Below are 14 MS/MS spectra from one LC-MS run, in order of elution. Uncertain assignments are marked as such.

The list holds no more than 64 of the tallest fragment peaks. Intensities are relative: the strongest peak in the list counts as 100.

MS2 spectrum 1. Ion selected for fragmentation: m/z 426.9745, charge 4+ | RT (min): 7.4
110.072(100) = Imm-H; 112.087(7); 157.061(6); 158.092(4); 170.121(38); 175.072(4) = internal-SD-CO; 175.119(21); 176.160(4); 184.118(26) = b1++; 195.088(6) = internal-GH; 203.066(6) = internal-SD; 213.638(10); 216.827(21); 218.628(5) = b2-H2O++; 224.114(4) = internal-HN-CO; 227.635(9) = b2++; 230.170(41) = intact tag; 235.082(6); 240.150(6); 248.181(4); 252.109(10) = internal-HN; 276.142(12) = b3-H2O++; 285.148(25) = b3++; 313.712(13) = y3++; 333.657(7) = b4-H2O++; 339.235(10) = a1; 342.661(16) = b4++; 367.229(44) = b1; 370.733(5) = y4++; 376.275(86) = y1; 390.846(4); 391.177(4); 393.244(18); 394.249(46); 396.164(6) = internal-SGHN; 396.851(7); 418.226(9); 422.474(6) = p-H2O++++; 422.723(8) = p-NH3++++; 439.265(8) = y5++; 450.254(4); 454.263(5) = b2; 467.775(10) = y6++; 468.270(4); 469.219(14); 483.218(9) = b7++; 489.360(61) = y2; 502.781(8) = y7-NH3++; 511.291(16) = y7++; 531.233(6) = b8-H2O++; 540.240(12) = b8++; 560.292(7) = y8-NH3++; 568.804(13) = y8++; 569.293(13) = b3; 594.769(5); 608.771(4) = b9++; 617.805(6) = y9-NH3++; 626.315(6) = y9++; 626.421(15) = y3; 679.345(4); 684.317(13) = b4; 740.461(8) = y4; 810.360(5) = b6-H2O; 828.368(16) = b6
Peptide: [TMT6plex]-HSDDSGHNHLK[TMT6plex]
Est. probability: 0.90
PTMs: a TMT 6/10/11-plex tag on the N-terminus and a TMT 6/10/11-plex tag on K11

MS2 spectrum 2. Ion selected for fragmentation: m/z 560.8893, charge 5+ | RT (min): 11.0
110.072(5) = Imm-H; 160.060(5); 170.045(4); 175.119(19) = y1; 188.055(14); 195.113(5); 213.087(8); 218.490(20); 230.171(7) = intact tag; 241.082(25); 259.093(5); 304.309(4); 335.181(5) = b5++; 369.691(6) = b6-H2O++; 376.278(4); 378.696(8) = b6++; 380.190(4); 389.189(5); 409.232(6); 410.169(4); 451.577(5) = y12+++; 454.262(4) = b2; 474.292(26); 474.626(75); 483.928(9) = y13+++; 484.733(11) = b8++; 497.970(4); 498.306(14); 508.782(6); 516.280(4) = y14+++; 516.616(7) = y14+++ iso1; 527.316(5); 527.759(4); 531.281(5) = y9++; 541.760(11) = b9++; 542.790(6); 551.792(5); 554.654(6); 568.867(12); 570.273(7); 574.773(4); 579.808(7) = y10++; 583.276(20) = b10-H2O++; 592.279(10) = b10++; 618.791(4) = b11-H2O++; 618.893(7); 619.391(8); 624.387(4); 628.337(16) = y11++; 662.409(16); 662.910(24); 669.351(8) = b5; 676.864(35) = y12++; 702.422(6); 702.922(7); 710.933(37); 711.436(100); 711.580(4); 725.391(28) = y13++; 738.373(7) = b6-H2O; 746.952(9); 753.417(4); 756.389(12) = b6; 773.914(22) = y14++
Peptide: [TMT6plex]-SHSGASPDNTAPPPPPPRPQPSHSR
Est. probability: 0.99
PTMs: a TMT 6/10/11-plex tag on the N-terminus

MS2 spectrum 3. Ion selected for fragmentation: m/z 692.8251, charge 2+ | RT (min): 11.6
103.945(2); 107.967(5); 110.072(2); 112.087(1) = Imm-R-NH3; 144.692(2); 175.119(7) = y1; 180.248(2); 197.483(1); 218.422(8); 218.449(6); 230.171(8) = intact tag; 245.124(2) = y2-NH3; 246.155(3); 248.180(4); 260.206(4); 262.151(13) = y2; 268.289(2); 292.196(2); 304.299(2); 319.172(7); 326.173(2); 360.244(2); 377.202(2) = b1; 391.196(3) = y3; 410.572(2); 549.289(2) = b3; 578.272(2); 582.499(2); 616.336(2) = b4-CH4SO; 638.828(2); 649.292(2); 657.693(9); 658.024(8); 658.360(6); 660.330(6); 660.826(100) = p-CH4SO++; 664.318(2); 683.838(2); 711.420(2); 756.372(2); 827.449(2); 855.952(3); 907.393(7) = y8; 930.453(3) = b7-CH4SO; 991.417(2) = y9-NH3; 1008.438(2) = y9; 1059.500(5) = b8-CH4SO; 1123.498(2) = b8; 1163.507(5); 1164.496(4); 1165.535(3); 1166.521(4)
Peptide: [TMT6plex]-M[Oxidation]TAMANEESR
Est. probability: 0.99
PTMs: a TMT 6/10/11-plex tag on the N-terminus and oxidation on M1

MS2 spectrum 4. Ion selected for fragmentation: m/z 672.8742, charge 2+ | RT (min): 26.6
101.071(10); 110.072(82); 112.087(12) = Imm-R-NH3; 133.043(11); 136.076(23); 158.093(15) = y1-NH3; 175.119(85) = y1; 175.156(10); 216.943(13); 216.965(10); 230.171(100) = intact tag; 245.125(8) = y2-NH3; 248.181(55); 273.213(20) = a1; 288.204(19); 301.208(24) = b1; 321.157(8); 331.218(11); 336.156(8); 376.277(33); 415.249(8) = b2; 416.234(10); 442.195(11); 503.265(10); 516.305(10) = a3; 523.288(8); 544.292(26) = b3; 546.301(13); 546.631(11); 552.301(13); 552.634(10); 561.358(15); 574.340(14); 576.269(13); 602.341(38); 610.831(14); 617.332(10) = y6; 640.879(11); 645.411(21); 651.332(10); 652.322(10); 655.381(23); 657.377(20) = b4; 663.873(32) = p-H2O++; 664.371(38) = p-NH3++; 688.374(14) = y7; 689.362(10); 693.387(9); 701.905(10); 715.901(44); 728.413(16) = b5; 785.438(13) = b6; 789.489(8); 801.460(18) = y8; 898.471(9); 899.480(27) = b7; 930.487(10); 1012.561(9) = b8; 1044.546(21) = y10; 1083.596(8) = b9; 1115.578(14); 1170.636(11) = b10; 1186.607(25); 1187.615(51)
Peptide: [TMT6plex]-ANELAGNLASR
Est. probability: 0.99
PTMs: a TMT 6/10/11-plex tag on the N-terminus

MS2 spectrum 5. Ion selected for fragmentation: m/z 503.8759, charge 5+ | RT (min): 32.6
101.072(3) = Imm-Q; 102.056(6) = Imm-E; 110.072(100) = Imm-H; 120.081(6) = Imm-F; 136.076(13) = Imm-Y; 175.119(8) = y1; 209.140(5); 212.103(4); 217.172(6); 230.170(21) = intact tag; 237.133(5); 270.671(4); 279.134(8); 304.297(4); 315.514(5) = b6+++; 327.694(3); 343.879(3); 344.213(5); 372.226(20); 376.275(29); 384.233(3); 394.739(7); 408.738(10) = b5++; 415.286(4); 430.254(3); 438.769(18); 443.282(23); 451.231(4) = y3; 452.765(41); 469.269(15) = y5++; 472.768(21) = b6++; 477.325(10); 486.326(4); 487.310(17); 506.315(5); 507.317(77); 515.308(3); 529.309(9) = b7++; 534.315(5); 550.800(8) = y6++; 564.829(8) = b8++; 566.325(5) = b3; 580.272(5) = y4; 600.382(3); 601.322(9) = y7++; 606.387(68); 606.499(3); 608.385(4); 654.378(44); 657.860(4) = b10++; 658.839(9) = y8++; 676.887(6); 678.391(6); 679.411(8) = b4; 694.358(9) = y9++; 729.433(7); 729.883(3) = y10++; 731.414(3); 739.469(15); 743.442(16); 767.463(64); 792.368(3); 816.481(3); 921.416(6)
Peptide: [TMT6plex]-AQHLHQLAADTYK[TMT6plex]EFER
Est. probability: 0.99
PTMs: a TMT 6/10/11-plex tag on the N-terminus and a TMT 6/10/11-plex tag on K13
Likely also present: [TMT6plex]-NVPNLHVMK[TMT6plex], 3+, precursor 503.97. Ions: y1 376.275, b2 443.282, y2 507.317, y3 606.387, b4 654.378, y4 743.442, b5 767.463

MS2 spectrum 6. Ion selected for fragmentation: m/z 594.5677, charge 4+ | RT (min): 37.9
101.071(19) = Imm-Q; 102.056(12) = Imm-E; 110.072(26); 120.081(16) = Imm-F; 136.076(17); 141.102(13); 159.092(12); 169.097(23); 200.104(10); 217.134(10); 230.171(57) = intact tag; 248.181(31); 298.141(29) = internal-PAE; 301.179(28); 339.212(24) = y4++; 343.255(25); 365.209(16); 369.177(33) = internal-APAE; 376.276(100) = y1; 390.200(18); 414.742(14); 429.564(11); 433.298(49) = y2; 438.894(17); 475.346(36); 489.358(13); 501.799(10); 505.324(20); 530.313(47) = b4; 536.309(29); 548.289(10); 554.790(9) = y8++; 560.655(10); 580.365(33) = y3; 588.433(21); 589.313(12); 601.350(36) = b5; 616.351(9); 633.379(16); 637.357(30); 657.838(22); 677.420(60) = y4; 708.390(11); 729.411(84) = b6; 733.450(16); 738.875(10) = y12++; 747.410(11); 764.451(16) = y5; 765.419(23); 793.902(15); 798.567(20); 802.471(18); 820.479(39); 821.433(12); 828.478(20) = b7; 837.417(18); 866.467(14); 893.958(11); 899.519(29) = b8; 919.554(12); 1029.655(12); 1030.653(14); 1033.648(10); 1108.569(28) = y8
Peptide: [TMT6plex]-AASAAQVAPAEAPSC[Carbamidomethyl]SPFGK[TMT6plex]
Est. probability: 0.99
PTMs: a TMT 6/10/11-plex tag on the N-terminus, carbamidomethylation on C15 and a TMT 6/10/11-plex tag on K20

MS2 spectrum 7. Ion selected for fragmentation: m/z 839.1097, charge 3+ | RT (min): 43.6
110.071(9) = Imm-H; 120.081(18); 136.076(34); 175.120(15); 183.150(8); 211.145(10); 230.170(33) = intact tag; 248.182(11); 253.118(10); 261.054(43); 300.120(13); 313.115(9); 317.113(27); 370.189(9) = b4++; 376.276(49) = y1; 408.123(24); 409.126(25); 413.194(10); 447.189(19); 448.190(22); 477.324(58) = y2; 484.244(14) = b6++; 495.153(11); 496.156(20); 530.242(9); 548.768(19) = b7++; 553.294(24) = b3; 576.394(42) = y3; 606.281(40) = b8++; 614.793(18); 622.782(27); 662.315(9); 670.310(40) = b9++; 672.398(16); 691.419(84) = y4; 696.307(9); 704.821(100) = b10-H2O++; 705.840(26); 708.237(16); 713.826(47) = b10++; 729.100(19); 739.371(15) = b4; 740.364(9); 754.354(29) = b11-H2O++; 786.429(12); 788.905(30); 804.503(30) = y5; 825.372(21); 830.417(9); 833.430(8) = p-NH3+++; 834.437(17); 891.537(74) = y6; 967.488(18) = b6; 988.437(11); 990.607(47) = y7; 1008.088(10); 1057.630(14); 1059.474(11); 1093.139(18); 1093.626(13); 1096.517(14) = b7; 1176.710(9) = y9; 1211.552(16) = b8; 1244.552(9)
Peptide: [TMT6plex]-AHDWVEEDQSVVSIDVTK[TMT6plex]
Est. probability: 0.99
PTMs: a TMT 6/10/11-plex tag on the N-terminus and a TMT 6/10/11-plex tag on K18

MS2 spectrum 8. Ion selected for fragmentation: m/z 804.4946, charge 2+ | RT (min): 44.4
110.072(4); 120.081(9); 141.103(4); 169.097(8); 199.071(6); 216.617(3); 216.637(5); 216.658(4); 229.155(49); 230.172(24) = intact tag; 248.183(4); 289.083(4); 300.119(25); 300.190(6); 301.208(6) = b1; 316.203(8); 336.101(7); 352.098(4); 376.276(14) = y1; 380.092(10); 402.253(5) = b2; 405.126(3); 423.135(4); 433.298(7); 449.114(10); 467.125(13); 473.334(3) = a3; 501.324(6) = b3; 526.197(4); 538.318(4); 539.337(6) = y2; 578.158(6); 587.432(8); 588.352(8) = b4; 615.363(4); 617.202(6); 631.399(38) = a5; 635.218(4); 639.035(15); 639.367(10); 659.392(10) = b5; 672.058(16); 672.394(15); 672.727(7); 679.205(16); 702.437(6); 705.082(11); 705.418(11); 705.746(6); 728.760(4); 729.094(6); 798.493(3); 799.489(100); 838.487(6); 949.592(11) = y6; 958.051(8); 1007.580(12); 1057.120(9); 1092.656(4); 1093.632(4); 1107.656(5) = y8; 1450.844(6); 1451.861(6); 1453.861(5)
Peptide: [TMT6plex]-ATVSAPSLLYK[TMT6plex]
Est. probability: 0.90
PTMs: a TMT 6/10/11-plex tag on the N-terminus and a TMT 6/10/11-plex tag on K11

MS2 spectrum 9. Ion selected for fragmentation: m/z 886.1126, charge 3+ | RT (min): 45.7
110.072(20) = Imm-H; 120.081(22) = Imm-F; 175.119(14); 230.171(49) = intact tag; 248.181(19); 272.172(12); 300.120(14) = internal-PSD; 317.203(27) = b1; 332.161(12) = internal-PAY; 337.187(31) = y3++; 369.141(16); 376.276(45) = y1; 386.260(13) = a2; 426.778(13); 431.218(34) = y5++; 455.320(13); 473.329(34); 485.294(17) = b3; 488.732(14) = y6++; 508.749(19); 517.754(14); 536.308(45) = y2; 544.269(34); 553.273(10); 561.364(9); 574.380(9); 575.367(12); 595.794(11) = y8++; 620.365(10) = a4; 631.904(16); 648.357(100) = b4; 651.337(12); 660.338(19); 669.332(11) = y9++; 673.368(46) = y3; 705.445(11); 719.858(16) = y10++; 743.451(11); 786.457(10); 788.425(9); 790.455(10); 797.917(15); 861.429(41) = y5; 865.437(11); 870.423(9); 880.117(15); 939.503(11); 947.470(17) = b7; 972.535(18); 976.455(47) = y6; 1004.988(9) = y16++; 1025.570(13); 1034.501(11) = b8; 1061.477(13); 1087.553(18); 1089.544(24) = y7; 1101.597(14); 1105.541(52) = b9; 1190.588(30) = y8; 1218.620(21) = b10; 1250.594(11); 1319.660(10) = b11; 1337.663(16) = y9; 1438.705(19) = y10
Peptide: [TMT6plex]-SPAYPSDSAITFTIDGMHC[Carbamidomethyl]K[TMT6plex]
Est. probability: 0.99
PTMs: a TMT 6/10/11-plex tag on the N-terminus, carbamidomethylation on C19 and a TMT 6/10/11-plex tag on K20

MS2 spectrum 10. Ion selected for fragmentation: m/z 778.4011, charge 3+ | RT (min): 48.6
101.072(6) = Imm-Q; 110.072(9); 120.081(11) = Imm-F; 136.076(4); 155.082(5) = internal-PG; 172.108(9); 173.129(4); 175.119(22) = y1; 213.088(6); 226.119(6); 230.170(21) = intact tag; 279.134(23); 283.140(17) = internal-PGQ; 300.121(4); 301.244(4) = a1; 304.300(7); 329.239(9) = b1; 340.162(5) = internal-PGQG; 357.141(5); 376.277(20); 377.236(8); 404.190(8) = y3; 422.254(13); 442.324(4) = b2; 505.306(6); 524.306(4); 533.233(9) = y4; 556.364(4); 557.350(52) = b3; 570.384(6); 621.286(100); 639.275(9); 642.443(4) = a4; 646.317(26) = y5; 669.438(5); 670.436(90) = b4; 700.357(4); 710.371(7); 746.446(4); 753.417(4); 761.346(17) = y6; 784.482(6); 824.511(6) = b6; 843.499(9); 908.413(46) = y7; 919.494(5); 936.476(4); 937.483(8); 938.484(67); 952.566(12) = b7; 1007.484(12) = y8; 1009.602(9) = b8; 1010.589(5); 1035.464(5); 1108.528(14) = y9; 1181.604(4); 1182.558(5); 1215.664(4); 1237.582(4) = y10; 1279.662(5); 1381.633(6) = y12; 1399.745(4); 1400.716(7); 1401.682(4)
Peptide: [TMT6plex]-VLDIPGQGSETVFDIENDR
Est. probability: 0.99
PTMs: a TMT 6/10/11-plex tag on the N-terminus

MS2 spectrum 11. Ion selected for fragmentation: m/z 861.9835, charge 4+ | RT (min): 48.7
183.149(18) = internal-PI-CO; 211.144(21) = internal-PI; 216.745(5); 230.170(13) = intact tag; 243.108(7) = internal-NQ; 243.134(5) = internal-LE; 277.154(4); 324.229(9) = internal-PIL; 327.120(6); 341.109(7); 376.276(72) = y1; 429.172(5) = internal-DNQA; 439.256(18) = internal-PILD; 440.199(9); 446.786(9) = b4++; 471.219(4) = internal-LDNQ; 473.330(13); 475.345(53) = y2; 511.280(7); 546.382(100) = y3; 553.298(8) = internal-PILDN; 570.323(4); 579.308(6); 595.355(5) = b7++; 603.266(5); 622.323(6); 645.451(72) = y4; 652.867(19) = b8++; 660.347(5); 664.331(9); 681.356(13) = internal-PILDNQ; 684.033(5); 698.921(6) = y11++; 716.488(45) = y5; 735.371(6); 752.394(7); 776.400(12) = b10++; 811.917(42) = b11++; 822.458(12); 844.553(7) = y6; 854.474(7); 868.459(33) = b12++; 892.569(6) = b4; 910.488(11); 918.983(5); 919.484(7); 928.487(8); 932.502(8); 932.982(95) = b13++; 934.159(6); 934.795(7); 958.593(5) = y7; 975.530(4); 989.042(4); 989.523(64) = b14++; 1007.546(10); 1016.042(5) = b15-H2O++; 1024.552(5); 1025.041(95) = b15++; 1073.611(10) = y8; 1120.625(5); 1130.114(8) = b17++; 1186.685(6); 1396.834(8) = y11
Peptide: [TMT6plex]-ASFK[TMT6plex]PAEDSC[Carbamidomethyl]ALELAPILDNQAVAVK[TMT6plex]
Est. probability: 0.99
PTMs: a TMT 6/10/11-plex tag on the N-terminus, a TMT 6/10/11-plex tag on K4, carbamidomethylation on C10 and a TMT 6/10/11-plex tag on K26

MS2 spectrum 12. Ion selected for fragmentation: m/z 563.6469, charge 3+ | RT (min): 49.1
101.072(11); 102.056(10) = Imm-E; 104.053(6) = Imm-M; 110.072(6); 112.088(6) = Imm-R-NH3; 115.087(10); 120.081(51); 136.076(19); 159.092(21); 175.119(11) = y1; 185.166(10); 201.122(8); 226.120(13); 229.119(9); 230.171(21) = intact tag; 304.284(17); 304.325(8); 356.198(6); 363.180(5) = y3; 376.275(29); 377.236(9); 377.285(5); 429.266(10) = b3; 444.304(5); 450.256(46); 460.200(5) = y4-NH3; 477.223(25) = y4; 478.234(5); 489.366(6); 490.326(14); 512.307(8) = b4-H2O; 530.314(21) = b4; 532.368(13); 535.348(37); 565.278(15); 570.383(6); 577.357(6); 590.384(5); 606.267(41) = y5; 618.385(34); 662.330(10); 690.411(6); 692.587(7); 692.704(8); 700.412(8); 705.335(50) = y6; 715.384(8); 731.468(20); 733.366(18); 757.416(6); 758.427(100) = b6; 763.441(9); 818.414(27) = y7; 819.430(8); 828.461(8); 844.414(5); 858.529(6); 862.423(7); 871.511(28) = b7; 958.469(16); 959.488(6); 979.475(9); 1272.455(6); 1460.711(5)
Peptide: [TMT6plex]-AGATLDILVENMGR
Est. probability: 0.99
PTMs: a TMT 6/10/11-plex tag on the N-terminus

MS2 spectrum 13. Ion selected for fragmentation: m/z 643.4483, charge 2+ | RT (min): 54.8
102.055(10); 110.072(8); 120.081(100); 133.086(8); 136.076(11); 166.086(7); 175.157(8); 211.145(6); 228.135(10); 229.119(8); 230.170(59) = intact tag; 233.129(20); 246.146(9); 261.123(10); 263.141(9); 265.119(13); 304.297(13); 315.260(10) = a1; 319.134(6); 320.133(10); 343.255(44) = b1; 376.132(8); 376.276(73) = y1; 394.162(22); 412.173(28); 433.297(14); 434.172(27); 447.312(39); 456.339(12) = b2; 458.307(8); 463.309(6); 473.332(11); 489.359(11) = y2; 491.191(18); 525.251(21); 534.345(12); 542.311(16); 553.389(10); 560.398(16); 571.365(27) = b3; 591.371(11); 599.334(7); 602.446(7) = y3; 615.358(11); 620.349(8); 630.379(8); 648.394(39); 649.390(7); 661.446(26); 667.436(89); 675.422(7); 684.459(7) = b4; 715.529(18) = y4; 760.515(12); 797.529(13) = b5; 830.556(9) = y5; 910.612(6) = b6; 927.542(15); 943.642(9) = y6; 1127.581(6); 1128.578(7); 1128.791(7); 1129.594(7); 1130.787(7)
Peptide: [TMT6plex]-LIDLLIK[TMT6plex]
Est. probability: 0.40
Also possible: [TMT6plex]-ILDILLK[TMT6plex], 0.40; [TMT6plex]-LLDILLK[TMT6plex], 0.15
Mass alone cannot separate the I and L versions.

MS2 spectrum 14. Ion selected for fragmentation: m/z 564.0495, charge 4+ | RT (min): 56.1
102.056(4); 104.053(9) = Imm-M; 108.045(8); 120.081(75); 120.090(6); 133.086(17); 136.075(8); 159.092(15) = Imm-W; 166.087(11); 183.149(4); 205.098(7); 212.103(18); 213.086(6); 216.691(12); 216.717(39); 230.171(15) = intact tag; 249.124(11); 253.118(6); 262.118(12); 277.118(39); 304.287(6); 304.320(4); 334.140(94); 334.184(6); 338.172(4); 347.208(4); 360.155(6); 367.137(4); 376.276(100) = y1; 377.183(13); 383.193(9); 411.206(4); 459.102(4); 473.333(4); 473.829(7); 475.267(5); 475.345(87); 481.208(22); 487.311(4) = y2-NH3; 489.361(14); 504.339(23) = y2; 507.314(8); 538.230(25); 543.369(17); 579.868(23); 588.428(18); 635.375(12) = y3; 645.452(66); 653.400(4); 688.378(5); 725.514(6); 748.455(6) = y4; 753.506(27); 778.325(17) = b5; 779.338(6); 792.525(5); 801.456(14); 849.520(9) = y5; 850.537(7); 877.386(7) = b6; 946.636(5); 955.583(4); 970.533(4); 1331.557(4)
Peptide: [TMT6plex]-DC[Carbamidomethyl]GTDVLDLWTLMQK[TMT6plex]
Est. probability: 0.99
PTMs: a TMT 6/10/11-plex tag on the N-terminus, carbamidomethylation on C2 and a TMT 6/10/11-plex tag on K15

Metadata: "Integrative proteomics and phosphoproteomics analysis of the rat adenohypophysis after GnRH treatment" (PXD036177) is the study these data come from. Derived from Rattus norvegicus. Sample details: material: adenohypophysis; multiplexed conditions: negative control and GnRH (gonadorelin) treated. Cleavage enzyme: trypsin. Note that the data were acquired on Q Exactive HF with HCD fragmentation.